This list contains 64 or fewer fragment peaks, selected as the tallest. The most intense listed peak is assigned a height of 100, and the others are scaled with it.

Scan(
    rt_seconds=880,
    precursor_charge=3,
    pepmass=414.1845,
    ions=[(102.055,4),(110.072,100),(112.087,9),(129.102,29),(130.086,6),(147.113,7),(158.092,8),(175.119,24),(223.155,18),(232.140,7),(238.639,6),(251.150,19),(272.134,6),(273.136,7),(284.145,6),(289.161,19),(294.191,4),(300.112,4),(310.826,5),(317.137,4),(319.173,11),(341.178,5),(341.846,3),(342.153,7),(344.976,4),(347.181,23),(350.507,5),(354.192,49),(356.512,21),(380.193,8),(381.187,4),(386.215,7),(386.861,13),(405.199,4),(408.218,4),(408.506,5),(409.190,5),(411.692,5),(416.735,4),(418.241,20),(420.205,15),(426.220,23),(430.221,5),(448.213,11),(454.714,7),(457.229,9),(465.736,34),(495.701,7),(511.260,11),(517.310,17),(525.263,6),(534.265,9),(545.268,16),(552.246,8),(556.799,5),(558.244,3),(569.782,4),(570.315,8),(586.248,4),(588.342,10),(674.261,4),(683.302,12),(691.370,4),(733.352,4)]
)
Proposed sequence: HLC(triox)RPC(cam)HNR (prob. 0.90)
Modifications: trioxidation on C3 and carbamidomethylation on C6
Cleavages seen: 8 of 8
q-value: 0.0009
Observed mass: 1239.532 Da
Labelled peaks: 110.072 -> imm. H | 175.119 -> y1 | 426.220 -> y3 | 289.161 -> y2 | 251.150 -> b2 | 223.155 -> a2 | 420.205 -> y6++ | 683.302 -> y5 | 112.087 -> imm. R-NH3 | 552.246 -> y8++ | 158.092 -> y1-NH3 | 342.153 -> y5++ | 495.701 -> y7++ | 272.134 -> y2-NH3 | 408.506 -> prec-NH3+++ | 409.190 -> y3-NH3 | 411.692 -> y6-NH3++ | 586.248 -> y4 | 558.244 -> b4

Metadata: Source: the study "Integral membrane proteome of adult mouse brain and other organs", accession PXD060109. This one is from Mus musculus. Sample details: genotype: wild type; material: lung; extract: integral membrane fraction (carbonate-extracted); time: adult. The enzyme used for digestion was trypsin.